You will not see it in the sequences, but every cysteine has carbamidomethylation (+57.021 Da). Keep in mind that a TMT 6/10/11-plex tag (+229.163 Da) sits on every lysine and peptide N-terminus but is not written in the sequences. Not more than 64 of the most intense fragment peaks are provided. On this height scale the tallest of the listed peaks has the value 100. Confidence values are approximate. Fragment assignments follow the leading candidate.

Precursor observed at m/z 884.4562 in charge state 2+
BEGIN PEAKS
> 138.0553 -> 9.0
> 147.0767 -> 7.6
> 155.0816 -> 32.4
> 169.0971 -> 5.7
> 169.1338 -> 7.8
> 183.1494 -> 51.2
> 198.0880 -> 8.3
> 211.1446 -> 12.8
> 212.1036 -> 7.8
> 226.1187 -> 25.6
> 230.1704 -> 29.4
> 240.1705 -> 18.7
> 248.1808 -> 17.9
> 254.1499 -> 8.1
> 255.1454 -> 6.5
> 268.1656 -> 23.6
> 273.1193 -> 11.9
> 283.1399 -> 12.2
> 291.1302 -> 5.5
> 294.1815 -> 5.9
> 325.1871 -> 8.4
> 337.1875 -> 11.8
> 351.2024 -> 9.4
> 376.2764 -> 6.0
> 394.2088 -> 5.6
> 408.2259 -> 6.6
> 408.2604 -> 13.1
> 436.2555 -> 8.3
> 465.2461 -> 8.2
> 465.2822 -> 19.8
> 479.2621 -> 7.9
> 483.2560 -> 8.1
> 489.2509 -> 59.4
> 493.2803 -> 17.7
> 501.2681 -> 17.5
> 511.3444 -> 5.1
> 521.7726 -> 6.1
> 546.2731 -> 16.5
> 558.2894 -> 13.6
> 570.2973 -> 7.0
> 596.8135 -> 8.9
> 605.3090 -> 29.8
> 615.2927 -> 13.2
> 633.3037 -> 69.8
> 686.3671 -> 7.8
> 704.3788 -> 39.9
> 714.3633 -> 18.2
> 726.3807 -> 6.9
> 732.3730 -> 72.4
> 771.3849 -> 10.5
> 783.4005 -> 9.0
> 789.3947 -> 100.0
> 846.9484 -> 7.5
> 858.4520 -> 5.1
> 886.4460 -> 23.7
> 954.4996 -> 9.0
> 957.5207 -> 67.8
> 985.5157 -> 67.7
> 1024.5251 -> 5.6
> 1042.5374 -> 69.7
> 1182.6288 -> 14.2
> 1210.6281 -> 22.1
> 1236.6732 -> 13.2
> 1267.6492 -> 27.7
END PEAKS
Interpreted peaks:
147.0767 → y2
155.0816 → internal GP
169.0971 → internal PA
183.1494 → internal PI-CO
211.1446 → internal PI
226.1187 → internal GPA
230.1704 → cleaved tag
254.1499 → internal VGP
268.1656 → internal GPI
273.1193 → y4-H2O
283.1399 → internal GPAG
291.1302 → y4
325.1871 → internal VGPA
351.2024 → internal PVGP
436.2555 → internal PAGPI
479.2621 → internal PVGPAG
483.2560 → y6-H2O
489.2509 → b3
493.2803 → internal PAGPIG
501.2681 → y6
546.2731 → b4
558.2894 → y7
605.3090 → a5
615.2927 → b5-H2O
633.3037 → b5
704.3788 → a6
714.3633 → b6-H2O
726.3807 → y9
732.3730 → b6
771.3849 → b7-H2O
783.4005 → y10
789.3947 → b7
858.4520 → a8
886.4460 → b8
957.5207 → a9
985.5157 → b9
1024.5251 → b10-H2O
1042.5374 → b10
1182.6288 → a12
1210.6281 → b12
1267.6492 → b13
Candidates, best first:
#1 GSDGSVGPVGPAGPIGSAG | 99%
Elemental formula: C72[13C]4H123N20[15N]O27; Calculated monoisotopic mass: 1766.9002 Da; Error: -1.3 ppm; Intensity explained: 83%; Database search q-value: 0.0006; Protein match: Collagen alpha-2(I) chain (COL1A2, P08123); Taxon: Homo sapiens; Measured neutral mass: 1766.898 Da; Cleavage: one end was not made by the enzyme; Order taken from the database: G1-D3, P11-A12, P14-I15, G16-S17, A18-G19

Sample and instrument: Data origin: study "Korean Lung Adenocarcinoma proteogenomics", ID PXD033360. Species of origin: Homo sapiens. Sample conditions: material: lung tissue; clinical group: never-smoker lung adenocarcinoma without EGFR or ALK alteration; extract: tryptic peptides, high-pH reversed-phase fraction, global proteome; fraction: 1. The peptides come from proteins digested with trypsin. Peptides were fragmented with HCD and the spectra were recorded on Q Exactive.